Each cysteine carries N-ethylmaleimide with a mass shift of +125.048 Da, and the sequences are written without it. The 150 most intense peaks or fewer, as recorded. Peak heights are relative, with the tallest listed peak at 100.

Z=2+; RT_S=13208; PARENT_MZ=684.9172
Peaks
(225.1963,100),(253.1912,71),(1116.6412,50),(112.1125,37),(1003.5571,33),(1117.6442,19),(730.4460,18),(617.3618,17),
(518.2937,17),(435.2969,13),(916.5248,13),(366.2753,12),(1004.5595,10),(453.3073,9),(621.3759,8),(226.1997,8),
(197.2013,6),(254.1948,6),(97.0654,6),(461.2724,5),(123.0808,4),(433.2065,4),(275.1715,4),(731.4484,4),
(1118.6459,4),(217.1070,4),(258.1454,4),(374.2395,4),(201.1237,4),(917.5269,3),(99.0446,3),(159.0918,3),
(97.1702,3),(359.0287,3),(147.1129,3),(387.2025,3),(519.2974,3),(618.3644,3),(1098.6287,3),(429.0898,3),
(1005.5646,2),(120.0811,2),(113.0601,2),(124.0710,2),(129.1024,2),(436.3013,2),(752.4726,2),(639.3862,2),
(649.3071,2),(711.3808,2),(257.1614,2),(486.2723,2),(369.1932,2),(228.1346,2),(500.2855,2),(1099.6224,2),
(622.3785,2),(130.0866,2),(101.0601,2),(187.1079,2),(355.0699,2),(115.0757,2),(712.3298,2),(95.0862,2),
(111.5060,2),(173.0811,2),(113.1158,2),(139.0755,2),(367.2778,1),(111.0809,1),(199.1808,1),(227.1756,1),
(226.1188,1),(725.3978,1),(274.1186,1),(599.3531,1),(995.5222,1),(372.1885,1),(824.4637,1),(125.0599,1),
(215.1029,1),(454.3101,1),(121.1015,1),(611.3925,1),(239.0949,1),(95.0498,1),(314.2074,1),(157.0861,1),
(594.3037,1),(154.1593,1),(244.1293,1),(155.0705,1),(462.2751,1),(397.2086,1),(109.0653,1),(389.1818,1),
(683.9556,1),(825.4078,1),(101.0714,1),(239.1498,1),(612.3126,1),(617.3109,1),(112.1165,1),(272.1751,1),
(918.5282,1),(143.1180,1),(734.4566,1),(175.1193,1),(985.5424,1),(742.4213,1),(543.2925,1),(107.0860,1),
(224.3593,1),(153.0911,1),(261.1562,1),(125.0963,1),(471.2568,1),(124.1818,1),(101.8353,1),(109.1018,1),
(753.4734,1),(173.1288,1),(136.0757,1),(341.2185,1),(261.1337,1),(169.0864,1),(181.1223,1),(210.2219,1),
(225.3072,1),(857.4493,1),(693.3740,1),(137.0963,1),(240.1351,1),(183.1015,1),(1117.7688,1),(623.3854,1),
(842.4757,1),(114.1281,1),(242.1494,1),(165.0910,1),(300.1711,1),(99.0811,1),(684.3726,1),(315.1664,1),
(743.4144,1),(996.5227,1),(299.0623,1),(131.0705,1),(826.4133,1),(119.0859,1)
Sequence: (+26.02)-IIISWIVGSVQK (probable, 85%)
Theoretical neutral mass: 1367.8177 Da | Matched intensity: 83% | Backbone bonds with an ion: 10 of 11 | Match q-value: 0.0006 | Measured neutral mass: 1367.820 Da | Residues the ladder does not order: I1-I2
Labelled peaks: 147.1129 [y1], 275.1715 [y2], 374.2395 [y3], 461.2724 [y4], 518.2937 [y5], 617.3618 [y6], 730.4460 [y7], 916.5248 [y8], 1003.5571 [y9], 1116.6412 [y10], 253.1912 [b2], 366.2753 [b3], 453.3073 [b4], 639.3862 [b5], 752.4726 [b6], 129.1024 [y1-H2O], 130.0866 [y1-NH3], 257.1614 [y2-H2O], 258.1454 [y2-NH3], 500.2855 [y5-H2O], 599.3531 [y6-H2O], 985.5424 [y9-H2O], 1098.6287 [y10-H2O], 435.2969 [b4-H2O], 621.3759 [b5-H2O], 734.4566 [b6-H2O], 112.1125 [a1], 225.1963 [a2], 611.3925 [a5], 173.1288 [IS-CO internal], 187.1079 [SV internal], 199.1808 [II-CO internal], 201.1237 [IS internal], 226.1188 [VGS-H2O internal], 227.1756 [II internal], 228.1346 [VQ internal], 244.1293 [VGS internal], 272.1751 [WI-CO internal], 274.1186 [SW internal], 300.1711 [WI internal], 314.2074 [IIS internal], 315.1664 [SVQ internal], 369.1932 [ISW-H2O internal], 372.1885 [GSVQ internal], 387.2025 [ISW internal], 486.2723 [SWIV internal], 101.0714 [immonium Q], 159.0918 [immonium W], 113.1158 [a1 13C], 226.1997 [a2 13C], 254.1948 [b2 13C], 367.2778 [b3 13C], 436.3013 [b4-H2O 13C], 454.3101 [b4 13C], 462.2751 [y4 13C], 519.2974 [y5 13C], 618.3644 [y6 13C], 622.3785 [b5-H2O 13C], 623.3854 [b5-H2O 13C2], 731.4484 [y7 13C], 753.4734 [b6 13C], 917.5269 [y8 13C], 918.5282 [y8 13C2], 1004.5595 [y9 13C], 1005.5646 [y9 13C2], 1099.6224 [y10-H2O 13C], 1117.6442 [y10 13C], 1118.6459 [y10 13C2]

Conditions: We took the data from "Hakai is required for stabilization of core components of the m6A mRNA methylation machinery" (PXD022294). The sample was obtained from Drosophila melanogaster. Experimental condition: strain: S2R+; material: cells; genotype: control knockdown (lacZ dsRNA). Peptides were produced with trypsin as the protease. Run on Q Exactive Plus, fragmented with HCD.